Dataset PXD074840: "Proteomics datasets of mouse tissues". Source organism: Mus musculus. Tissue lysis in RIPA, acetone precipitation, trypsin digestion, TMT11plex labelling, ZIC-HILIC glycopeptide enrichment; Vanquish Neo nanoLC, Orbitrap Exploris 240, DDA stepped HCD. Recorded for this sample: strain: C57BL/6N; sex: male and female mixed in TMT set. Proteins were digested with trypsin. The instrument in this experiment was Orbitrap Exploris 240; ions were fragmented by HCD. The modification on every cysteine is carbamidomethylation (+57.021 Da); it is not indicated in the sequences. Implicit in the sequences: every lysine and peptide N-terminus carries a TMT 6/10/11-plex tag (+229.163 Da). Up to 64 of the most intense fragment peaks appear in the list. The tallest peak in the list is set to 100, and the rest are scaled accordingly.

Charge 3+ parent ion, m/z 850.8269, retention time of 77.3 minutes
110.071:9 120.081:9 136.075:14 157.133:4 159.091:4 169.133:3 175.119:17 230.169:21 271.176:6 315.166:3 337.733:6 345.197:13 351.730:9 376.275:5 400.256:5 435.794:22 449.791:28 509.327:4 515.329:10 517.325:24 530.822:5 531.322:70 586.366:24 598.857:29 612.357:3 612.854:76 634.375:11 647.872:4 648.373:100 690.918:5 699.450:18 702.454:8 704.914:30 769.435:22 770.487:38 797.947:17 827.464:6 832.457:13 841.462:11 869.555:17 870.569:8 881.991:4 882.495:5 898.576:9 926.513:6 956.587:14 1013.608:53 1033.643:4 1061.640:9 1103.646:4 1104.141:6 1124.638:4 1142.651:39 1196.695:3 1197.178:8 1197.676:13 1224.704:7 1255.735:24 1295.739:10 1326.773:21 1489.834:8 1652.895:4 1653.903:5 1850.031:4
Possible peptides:
  DKPVYYALEGSVAIAGAVIR (confident, 99%)
Modifications: only the fixed ones | Elemental formula: C112[13C]8H194N26[15N]2O32 | Monoisotopic mass: 2549.4623 Da | Explained intensity: 81% | Bonds covered: 16 of 19 | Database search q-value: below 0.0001 | Source protein: Glycerol kinase (Gk, Q64516) | Protein positions: 317-336
Fragment ions:
ion	m/z
immonium Y	136.075
y1	175.119
whole tag	230.169
y2-NH3	271.176
internal GSVA	315.166
b1	345.197
b2^2	351.730
b3^2	400.256
b4^2	449.791
y5	515.329
b5^2	531.322
y6	586.366
b6^2	612.854
b7^2	648.373
y7	699.450
b2	702.454
b8^2	704.914
b9^2	769.435
y8	770.487
b10^2	797.947
b11-H2O^2	832.457
b11^2	841.462
y9	869.555
b12-H2O^2	881.991
b12-H2O^2+i	882.495
b4	898.576
b13^2	926.513
y10	956.587
y11	1013.608
a5	1033.643
b5	1061.640
y19^2	1103.646
y19^2+i	1104.141
y12-H2O	1124.638
y12	1142.651
b6	1224.704
y13	1255.735
b7	1295.739
y14	1326.773
y15	1489.834
y16	1652.895
y16+i	1653.903